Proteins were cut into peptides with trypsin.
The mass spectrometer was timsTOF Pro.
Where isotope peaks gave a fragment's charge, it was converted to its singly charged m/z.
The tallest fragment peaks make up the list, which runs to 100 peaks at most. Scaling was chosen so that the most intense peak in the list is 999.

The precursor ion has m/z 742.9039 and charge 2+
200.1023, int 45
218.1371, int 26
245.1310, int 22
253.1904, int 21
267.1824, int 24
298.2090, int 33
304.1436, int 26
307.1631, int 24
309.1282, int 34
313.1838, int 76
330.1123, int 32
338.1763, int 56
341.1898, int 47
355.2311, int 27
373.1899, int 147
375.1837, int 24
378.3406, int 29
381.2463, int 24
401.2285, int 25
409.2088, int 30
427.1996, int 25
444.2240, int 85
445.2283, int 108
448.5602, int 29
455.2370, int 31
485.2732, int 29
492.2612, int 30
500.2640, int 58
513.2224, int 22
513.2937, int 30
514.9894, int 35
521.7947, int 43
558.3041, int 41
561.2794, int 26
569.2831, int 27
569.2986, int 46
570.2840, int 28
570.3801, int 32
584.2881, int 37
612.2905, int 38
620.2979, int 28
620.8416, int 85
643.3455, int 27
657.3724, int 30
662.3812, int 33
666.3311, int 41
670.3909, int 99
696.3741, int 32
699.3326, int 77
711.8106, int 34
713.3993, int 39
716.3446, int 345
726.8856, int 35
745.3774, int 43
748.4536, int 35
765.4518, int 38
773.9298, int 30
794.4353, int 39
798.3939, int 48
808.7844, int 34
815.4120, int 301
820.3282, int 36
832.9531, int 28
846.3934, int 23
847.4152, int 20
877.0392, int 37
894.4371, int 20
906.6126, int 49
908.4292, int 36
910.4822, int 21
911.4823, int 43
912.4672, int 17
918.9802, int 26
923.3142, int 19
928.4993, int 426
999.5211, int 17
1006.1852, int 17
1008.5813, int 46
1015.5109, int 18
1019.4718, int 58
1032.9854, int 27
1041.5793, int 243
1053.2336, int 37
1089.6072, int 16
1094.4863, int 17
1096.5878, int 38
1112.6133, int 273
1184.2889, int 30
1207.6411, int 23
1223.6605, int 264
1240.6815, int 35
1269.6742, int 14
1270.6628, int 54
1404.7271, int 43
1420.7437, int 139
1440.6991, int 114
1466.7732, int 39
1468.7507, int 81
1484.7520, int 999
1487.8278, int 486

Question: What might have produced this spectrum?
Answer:
- MIQAILVFNNHGK 99%

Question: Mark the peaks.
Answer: 928.50 y8 | 716.34 y6 | 815.41 y7 | 1112.61 y10 | 1223.66 y11-NH3 | 1041.58 y9 | 373.19 b3 | 670.39 b6 | 444.22 b4 | 620.84 y11++ | 699.33 y6-NH3 | 313.18 int(IQA) | 798.39 y7-NH3 | 341.19 y3 | 911.48 y8-NH3 | 1240.68 y11 | 309.13 int(NHG) | 298.21 int(AIL) | 455.24 y4 | 569.28 y5 | 427.20 b4-NH3 | 245.13 b2 | 513.22 int(FNNH)